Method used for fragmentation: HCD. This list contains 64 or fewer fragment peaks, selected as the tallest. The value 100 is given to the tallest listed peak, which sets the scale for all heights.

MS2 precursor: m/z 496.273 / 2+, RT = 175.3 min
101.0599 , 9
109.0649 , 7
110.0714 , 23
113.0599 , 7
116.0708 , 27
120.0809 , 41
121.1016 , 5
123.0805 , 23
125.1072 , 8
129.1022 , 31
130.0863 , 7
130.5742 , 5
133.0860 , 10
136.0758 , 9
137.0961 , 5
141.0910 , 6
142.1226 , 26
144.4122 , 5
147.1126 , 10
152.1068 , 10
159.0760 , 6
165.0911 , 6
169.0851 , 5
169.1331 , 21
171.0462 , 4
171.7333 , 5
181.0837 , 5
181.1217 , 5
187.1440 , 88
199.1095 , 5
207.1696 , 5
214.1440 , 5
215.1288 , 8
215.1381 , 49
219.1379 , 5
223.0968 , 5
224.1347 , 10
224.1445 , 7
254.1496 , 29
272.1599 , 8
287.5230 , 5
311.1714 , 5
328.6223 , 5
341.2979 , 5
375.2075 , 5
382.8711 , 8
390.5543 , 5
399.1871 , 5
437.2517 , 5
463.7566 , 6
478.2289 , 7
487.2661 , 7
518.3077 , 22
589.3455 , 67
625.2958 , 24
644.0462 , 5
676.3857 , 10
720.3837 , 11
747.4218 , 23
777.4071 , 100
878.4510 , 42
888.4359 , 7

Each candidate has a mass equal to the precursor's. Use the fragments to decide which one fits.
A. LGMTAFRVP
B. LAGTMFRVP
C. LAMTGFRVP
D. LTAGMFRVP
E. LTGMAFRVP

E, peptide LTGMAFRVP. The b and y ion matches total 6 for A, 5 for B, 6 for C, 5 for D and 8 for E.

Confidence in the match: confident, 99%
Labelled peaks: 777.4071 = b7, 187.1440 = a2, 589.3455 = y5, 215.1381 = b2, 878.4510 = y8, 120.0809 = imm(F), 254.1496 = b3-H2O, 116.0708 = y1, 518.3077 = y4, 720.3837 = y6, 272.1599 = b3, 487.2661 = precursor-H2O++, 159.0760 = internal TG